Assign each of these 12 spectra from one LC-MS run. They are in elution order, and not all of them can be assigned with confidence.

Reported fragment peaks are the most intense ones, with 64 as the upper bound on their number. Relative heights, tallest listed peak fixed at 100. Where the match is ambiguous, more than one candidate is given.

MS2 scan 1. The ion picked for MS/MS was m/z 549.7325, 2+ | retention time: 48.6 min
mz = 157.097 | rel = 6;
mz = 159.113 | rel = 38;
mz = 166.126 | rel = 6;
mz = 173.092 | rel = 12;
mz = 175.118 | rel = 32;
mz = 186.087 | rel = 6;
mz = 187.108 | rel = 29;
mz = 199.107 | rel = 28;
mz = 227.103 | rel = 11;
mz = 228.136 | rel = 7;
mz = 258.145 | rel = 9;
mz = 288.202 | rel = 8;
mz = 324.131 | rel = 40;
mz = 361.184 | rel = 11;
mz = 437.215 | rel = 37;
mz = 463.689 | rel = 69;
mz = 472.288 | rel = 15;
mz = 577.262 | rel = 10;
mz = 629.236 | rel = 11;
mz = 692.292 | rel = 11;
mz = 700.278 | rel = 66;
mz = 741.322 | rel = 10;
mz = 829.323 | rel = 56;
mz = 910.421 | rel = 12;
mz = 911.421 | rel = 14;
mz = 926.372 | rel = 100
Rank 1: ATPEAGLSDES with a sodium ion in place of a proton (+21.982 Da) (unlocalised)
Chance of being right: 40%
Peaks accounted for: 629.236 is y6, 700.278 is y7, 829.323 is y8, 926.372 is y9, 173.092 is b2, 258.145 is int(GLS)

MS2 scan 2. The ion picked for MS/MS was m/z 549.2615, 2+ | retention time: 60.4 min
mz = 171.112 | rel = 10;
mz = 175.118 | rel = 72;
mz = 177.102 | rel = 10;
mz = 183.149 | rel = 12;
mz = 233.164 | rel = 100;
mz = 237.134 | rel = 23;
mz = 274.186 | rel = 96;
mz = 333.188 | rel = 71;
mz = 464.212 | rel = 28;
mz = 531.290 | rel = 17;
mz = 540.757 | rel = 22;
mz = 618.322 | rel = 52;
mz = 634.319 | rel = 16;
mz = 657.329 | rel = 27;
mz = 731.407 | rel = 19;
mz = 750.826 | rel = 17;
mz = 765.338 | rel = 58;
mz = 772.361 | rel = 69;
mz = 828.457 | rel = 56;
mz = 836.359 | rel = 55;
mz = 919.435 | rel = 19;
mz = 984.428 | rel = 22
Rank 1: no reliable match

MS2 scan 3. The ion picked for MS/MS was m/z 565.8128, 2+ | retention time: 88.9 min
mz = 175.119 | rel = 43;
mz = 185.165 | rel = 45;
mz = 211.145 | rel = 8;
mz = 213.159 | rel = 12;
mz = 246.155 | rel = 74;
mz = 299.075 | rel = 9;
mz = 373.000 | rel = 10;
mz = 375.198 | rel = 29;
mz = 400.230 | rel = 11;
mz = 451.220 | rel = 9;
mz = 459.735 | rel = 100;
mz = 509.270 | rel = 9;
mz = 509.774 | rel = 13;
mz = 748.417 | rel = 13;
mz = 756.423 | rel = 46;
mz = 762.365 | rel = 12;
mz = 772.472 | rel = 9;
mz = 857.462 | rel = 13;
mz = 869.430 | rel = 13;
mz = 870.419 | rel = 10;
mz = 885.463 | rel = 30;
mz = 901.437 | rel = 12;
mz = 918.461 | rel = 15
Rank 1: IVPIVPDEAR plus a sodium ion in place of a proton (+21.982 Da), site not determined
Chance of being right: 90%
Peaks accounted for: 175.119 is y1, 246.155 is y2, 375.198 is y3, 918.461 is y8, 459.735 is y8^2+, 509.270 is y9^2+, 213.159 is b2, 756.423 is b7, 885.463 is b8, 901.437 is y8-17, 451.220 is y8-17^2+, 185.165 is a2, 211.145 is int(PI)

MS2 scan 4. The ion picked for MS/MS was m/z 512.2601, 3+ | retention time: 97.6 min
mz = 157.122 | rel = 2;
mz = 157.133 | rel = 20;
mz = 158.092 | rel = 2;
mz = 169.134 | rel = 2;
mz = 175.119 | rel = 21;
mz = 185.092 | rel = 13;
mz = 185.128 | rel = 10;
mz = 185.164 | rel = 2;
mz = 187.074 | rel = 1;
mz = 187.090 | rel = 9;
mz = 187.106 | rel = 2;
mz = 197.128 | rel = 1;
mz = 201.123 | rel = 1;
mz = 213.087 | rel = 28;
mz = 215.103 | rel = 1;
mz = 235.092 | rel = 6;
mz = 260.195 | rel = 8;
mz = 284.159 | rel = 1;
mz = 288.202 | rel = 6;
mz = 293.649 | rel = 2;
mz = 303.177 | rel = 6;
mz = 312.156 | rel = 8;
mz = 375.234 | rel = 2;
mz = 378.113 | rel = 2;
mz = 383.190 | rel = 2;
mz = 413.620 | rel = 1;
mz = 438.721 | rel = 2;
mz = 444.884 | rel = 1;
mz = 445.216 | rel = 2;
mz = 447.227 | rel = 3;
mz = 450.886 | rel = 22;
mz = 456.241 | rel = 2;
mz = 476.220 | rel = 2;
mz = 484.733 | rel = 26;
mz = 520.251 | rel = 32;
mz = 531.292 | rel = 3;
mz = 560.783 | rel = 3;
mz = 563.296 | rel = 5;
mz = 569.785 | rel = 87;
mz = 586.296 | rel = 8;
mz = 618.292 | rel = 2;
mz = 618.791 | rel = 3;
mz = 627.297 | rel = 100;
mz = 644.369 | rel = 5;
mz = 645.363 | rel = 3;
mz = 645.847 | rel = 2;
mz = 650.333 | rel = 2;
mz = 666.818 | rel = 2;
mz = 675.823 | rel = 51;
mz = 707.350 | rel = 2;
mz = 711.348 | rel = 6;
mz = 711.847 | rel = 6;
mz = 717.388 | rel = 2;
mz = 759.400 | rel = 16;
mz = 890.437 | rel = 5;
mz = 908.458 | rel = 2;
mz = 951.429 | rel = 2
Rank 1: unassigned

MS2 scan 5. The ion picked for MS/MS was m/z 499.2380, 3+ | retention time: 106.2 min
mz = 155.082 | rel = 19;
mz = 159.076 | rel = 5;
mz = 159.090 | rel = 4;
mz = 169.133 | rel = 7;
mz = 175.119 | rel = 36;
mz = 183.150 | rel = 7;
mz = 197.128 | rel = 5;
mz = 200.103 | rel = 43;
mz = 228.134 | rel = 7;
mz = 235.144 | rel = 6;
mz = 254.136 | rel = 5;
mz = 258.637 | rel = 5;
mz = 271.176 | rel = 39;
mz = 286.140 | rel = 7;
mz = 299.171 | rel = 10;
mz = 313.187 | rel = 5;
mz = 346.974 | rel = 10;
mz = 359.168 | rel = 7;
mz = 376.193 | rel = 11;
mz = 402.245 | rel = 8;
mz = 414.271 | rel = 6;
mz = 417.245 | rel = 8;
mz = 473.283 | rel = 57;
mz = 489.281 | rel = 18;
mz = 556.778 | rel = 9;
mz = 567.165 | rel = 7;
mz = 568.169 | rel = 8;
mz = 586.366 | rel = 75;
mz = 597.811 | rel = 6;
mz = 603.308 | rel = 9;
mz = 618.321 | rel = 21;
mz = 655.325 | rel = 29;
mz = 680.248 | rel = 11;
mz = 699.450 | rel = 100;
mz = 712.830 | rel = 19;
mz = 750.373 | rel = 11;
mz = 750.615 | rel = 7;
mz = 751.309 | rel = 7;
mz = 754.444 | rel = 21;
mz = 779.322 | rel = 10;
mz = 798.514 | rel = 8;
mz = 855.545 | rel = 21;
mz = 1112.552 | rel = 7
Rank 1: ADDQDIVVELNSR plus a sodium ion in place of a proton (+21.982 Da), site not determined
Chance of being right: 90%
Peaks accounted for: 175.119 is y1, 376.193 is y3, 489.281 is y4, 618.321 is y5, 597.811 is y10^2+, 655.325 is y11^2+, 712.830 is y12^2+, 567.165 is b5, 680.248 is b6, 779.322 is b7, 359.168 is y3-17, 159.076 is a2

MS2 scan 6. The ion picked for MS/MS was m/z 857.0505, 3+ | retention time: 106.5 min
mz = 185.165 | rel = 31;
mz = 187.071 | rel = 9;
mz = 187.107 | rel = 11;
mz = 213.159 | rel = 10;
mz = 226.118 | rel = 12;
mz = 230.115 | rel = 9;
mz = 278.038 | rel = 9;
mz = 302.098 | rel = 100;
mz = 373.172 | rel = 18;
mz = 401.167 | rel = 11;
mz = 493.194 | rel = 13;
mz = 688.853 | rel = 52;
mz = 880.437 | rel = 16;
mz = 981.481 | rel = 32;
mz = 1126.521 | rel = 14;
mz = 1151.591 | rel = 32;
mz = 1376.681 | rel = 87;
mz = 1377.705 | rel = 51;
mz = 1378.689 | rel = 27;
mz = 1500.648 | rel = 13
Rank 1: ADDVYDDVDGQPQGLTGNDFK[Carbamidomethyl]SR
Chance of being right: 25%
Alternative assignments: ADDVYDDVDGQPQGLTGND[Carbamidomethyl]FKSR (10%)
The peaks do not settle the modification site.
Peaks accounted for, taking the likeliest candidate: 880.437 is y7, 981.481 is y8, 1151.591 is y10, 1376.681 is y12, 688.853 is y12^2+, 187.071 is b2, 302.098 is b3, 401.167 is b4, 373.172 is a4, 226.118 is int(QP), 493.194 is int(DDVY)

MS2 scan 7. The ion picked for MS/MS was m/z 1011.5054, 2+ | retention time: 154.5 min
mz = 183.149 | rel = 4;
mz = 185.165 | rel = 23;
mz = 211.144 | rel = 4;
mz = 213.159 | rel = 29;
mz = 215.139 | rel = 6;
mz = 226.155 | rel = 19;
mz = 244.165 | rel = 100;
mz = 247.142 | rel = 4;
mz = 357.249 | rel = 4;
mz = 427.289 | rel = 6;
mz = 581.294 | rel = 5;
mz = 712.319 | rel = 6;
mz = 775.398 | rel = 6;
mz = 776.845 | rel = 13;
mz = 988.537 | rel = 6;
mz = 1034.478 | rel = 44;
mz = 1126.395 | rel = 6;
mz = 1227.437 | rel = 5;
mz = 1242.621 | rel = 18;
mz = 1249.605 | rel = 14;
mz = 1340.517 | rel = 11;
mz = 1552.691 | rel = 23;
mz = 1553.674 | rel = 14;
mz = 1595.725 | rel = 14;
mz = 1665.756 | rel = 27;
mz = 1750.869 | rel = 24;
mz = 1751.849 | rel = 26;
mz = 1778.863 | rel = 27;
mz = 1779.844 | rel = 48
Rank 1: LVITPNDGSDPYEELIPK with a sodium ion in place of a proton (+21.982 Da); the site is not settled
Chance of being right: 40%
Peaks accounted for: 244.165 is y2, 357.249 is y3, 988.537 is y8, 1595.725 is y14, 213.159 is b2, 427.289 is b4, 775.398 is b7, 1034.478 is b10, 1552.691 is b14, 1665.756 is b15, 1778.863 is b16, 226.155 is y2-18, 185.165 is a2, 183.149 is int(IP-28), 211.144 is int(IP), 215.139 is int(IT)

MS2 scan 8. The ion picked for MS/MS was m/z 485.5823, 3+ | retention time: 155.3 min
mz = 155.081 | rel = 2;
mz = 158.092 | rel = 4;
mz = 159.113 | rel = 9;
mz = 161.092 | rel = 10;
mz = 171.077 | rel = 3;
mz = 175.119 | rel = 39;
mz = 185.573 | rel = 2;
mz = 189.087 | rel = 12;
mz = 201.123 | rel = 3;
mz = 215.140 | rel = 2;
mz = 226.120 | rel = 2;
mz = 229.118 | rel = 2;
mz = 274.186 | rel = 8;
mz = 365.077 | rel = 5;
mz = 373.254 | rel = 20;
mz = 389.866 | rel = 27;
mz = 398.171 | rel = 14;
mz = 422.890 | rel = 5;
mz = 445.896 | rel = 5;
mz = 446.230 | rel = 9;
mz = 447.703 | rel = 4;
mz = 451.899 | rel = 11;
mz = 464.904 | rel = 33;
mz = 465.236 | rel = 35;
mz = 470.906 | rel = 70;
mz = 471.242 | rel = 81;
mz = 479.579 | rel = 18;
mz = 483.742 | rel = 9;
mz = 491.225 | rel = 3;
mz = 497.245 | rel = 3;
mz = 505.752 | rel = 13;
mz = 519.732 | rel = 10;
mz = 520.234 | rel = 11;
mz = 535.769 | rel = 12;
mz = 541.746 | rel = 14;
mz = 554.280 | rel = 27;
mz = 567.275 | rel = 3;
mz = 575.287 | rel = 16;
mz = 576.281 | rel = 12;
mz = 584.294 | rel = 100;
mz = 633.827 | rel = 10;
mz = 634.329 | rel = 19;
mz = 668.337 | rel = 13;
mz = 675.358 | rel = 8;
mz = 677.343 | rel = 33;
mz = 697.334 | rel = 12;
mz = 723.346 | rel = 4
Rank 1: TSVPGVFAIGDVVR with a calcium ion in place of two protons (+37.947 Da); the site is not settled
Chance of being right: 90%
Peaks accounted for: 175.119 is y1, 274.186 is y2, 373.254 is y3, 535.769 is y10^2+, 584.294 is y11^2+, 389.866 is y11^3+, 633.827 is y12^2+, 422.890 is y12^3+, 677.343 is y13^2+, 451.899 is y13^3+, 189.087 is b2, 158.092 is y1-17, 575.287 is y11-18^2+, 668.337 is y13-18^2+, 171.077 is b2-18, 161.092 is a2, 479.579 is p-18^3+

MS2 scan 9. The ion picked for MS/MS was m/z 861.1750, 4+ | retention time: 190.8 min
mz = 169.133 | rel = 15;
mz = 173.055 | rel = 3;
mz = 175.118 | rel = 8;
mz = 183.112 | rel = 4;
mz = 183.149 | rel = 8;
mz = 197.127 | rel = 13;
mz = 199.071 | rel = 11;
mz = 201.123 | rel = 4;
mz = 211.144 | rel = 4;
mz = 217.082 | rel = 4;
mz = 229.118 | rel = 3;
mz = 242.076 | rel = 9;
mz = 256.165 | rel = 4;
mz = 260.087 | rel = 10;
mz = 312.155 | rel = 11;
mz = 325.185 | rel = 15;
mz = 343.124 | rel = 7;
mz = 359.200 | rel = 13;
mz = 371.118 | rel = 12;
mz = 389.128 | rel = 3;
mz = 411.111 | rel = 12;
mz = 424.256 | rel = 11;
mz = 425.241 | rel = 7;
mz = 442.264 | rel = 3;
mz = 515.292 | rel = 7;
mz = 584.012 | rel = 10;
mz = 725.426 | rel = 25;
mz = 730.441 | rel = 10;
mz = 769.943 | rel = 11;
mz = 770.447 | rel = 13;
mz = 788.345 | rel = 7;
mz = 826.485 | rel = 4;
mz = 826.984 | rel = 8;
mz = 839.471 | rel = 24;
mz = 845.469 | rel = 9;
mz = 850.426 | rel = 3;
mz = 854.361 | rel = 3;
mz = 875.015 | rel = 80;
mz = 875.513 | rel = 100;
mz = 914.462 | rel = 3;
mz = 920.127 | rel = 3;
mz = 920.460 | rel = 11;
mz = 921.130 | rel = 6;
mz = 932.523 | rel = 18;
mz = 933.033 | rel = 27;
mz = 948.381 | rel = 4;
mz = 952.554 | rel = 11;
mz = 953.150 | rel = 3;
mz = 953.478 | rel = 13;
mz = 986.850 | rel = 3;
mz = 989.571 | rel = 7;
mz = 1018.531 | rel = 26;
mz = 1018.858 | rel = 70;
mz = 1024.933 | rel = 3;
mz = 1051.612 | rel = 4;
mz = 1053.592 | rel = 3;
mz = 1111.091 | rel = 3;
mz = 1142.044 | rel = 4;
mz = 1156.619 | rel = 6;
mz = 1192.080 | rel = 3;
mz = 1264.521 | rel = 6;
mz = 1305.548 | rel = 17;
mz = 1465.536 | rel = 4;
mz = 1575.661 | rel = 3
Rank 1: no reliable match

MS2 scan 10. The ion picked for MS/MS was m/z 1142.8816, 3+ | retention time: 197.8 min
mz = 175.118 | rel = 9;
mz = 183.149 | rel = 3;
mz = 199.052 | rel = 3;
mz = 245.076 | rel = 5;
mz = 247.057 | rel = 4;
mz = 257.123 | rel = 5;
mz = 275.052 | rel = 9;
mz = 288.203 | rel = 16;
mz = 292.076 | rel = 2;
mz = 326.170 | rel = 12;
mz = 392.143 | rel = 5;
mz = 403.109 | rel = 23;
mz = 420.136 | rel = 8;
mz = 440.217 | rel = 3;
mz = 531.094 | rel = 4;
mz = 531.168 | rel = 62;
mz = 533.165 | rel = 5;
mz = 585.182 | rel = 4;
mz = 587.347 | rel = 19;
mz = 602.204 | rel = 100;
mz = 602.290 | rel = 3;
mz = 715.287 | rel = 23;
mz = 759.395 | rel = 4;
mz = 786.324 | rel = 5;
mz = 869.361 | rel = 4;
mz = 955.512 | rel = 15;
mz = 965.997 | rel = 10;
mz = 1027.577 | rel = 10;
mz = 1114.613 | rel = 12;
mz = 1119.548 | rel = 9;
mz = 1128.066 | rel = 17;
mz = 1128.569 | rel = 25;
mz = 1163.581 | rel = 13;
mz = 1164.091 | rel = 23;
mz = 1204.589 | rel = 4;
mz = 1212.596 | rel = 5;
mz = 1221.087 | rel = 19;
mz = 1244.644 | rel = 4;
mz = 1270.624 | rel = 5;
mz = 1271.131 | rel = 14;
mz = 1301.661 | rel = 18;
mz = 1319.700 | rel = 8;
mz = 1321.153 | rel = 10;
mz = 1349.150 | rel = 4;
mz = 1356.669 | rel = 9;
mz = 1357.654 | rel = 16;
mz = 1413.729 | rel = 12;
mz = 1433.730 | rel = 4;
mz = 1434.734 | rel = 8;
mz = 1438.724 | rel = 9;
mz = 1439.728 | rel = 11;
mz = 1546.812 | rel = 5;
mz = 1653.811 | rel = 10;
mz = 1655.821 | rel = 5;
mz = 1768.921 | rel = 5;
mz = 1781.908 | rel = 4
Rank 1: C[Pyro-carbamidomethyl]MQQALATVDAPIDYLNTHGTSTPVGDVAEIR
Chance of being right: 75%
Peaks accounted for: 175.118 is y1, 288.203 is y2, 587.347 is y5, 759.395 is y7, 955.512 is y9, 1244.644 is y12, 1301.661 is y13, 1438.724 is y14, 1653.811 is y16, 1128.066 is y21^2+, 1163.581 is y22^2+, 1221.087 is y23^2+, 1270.624 is y24^2+, 1321.153 is y25^2+, 1356.669 is y26^2+, 275.052 is b2, 403.109 is b3, 531.168 is b4, 602.204 is b5, 715.287 is b6, 786.324 is b7, 1119.548 is y21-17^2+, 1439.728 is y28-18^2+, 585.182 is b5-17, 869.361 is b8-18, 247.057 is a2, 257.123 is int(QQ), 326.170 is int(PID), 1128.569 is y21^2+ 13C, 1164.091 is y22^2+ 13C, 1271.131 is y24^2+ 13C

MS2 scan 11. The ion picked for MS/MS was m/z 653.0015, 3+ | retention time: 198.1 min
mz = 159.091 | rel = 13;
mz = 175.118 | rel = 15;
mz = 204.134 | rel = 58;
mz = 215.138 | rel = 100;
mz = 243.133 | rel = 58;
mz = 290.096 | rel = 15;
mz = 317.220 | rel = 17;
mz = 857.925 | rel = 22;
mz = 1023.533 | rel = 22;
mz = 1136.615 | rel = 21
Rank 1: LESSDFAALGQLSADLLGK, carrying a sodium ion in place of a proton (+21.982 Da) at an undetermined site
Chance of being right: 40%
Peaks accounted for: 204.134 is y2, 317.220 is y3, 1023.533 is y10, 1136.615 is y11, 857.925 is y17^2+, 243.133 is b2, 215.138 is a2, 290.096 is int(SSD)

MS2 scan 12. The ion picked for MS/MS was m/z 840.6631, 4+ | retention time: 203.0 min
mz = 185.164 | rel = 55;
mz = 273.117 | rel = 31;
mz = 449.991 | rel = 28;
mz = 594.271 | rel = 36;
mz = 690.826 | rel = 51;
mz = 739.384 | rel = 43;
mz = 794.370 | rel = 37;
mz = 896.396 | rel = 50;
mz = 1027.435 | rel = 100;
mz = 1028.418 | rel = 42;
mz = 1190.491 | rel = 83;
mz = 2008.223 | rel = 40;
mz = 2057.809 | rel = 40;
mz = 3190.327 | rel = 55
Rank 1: VIGETVASPLEQAITGVENM[Oxidation]LYMSSQSTSDGK via the M+1 peak
Chance of being right: 55%
Peaks accounted for: 594.271 is y6, 896.396 is y9, 1027.435 is y10, 1190.491 is y11, 739.384 is b8-18, 185.164 is a2

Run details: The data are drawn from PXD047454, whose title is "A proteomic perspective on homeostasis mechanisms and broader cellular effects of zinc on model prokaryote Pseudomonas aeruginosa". Species of origin: Pseudomonas aeruginosa PAO1. The sample: material: cells; medium: M9 minimal medium; time: 16 h (mid-log phase). The digest was prepared with trypsin. Spectra were acquired on Q Exactive.